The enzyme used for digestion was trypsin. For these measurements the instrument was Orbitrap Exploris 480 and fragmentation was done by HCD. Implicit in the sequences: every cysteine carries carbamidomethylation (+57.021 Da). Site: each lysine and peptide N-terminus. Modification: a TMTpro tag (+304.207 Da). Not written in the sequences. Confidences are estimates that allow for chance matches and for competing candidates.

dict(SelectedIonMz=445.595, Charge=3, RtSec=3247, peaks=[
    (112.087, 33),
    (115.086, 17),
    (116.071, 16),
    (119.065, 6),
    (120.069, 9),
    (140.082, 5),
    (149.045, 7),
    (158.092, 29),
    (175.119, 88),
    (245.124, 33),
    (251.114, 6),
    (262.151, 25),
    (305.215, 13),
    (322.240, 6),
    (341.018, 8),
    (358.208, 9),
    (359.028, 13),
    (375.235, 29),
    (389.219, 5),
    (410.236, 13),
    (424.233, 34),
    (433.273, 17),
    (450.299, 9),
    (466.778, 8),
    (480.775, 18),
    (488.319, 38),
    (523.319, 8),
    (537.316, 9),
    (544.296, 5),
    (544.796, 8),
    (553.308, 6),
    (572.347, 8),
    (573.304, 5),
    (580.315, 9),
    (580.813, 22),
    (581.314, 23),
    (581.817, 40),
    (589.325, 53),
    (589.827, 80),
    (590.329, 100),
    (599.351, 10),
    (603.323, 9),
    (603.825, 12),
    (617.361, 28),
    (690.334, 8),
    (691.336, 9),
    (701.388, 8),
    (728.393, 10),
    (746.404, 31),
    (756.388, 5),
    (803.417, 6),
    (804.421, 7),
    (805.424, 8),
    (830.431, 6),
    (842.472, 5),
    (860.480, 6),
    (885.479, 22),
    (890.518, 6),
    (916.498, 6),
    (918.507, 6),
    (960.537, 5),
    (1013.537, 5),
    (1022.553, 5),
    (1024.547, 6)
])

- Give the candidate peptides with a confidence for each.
  * QREELLSR (prob. 99%)

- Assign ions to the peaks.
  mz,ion
175.12,y1
262.15,y2
375.24,y3
488.32,y4
617.36,y5
746.40,y6
433.27,b1
424.23,b4²⁺
960.54,b5
480.78,b5²⁺
537.32,b6²⁺
158.09,y1-NH3
245.12,y2-NH3
358.21,y3-NH3
599.35,y5-H2O
728.39,y6-H2O
885.48,y7-NH3
572.35,b2-NH3
701.39,b3-NH3
830.43,b4-NH3
112.09,imm(R-NH3)
305.22,tag ion

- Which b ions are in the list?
  b1, b4, b5 and b6.

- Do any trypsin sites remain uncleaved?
  The sequence shows 1: after R2.